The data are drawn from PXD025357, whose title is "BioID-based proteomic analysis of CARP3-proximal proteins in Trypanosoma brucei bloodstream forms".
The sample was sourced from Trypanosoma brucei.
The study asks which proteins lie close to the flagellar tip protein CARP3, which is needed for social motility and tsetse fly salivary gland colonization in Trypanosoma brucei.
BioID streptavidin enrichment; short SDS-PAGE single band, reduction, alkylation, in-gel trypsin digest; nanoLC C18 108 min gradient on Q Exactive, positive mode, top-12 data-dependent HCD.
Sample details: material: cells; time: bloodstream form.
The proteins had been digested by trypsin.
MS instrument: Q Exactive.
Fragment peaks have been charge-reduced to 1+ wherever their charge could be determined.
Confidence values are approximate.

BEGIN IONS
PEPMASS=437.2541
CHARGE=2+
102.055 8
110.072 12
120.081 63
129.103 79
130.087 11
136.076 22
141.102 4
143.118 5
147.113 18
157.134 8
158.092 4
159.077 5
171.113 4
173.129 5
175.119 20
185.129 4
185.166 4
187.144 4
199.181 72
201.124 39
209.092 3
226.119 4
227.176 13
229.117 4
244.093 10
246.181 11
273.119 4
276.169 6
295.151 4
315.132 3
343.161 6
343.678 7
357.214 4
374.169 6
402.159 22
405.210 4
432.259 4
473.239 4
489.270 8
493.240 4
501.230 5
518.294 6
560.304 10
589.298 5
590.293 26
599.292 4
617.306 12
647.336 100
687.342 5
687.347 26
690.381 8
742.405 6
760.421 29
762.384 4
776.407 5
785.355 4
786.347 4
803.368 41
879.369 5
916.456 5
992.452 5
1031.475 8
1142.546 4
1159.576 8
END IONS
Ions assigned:
imm. E	102.055
y1-H2O	129.103
y1-NH3	130.087
y1	147.113
a2	199.181
b2	227.176
y2	246.181
internal SAN	273.119
internal ANE	315.132
internal NEV	343.161
y3-H2O	357.214
y4	489.270
y5	560.304
y6	647.336
y7-H2O	742.405
y7	760.421
Proposed peptide: LLSANEVK
Probability correct: 0.99
Alternatives: none in contention
PTMs: none
Formula: C38H68N10O13
Calculated mass: 872.4967 Da
Mass error: -3.5 ppm
Matched intensity: 45%
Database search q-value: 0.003